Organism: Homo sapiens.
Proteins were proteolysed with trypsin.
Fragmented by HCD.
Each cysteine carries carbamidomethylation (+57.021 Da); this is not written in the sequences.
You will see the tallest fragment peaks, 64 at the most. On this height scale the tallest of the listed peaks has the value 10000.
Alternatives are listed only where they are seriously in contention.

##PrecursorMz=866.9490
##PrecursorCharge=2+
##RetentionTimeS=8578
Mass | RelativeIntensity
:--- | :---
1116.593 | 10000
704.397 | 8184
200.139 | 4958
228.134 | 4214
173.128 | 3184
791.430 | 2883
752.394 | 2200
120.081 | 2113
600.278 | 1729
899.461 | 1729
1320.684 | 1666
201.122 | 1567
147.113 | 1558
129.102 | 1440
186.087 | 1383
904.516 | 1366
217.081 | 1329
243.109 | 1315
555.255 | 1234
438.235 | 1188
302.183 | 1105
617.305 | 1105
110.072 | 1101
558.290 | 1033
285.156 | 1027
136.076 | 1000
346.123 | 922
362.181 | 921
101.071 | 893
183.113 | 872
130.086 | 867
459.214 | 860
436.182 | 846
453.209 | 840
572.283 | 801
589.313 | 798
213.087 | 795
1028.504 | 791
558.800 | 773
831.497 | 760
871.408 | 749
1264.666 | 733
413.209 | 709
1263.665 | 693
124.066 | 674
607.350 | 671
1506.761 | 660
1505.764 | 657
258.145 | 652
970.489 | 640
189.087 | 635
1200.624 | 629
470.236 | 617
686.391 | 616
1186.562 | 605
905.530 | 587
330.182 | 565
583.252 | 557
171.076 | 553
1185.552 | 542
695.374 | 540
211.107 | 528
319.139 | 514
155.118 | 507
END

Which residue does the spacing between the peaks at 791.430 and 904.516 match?
The residue matching the gap of 113.086 is leucine or isoleucine (L/I), residue mass 113.084.

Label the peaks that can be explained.
147.113	y1+ +K
607.350	y5+
704.397	y6+ +P
791.430	y7+ +S
904.516	y8+ +I
1116.593	y10+ +PD
558.800	y10++
1263.665	y11+ +F
1320.684	y12+ +G
1505.764	y14+ +GQ
228.134	b2+ +NL
285.156	b3+ +G
470.236	b5+ +QG
617.305	b6+ +F
129.102	y1-H2O+
130.086	y1-NH3+
686.391	y6-H2O+
211.107	b2-NH3+
453.209	b5-NH3+
600.278	b6-NH3+
200.139	a2+
589.313	a6+
173.128	int IS-CO
183.113	int IS-H2O
186.087	int GQ
201.122	int IS
213.087	int PD
243.109	int GQG
558.290	int PPTYV
101.071	imm(Q)
120.081	imm(F)
136.076	imm(Y)
1264.666	y11+ isotope
1506.761	y14+ isotope

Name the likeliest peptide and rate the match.
NLGQGFPDISPPTYVK
Posterior probability: 99%

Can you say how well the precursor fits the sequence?
Error +0.2 ppm vs. calculated m/z 866.9489.

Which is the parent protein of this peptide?
Kynurenine--oxoglutarate transaminase 3 (KYAT3, Q6YP21), residues 67 to 82.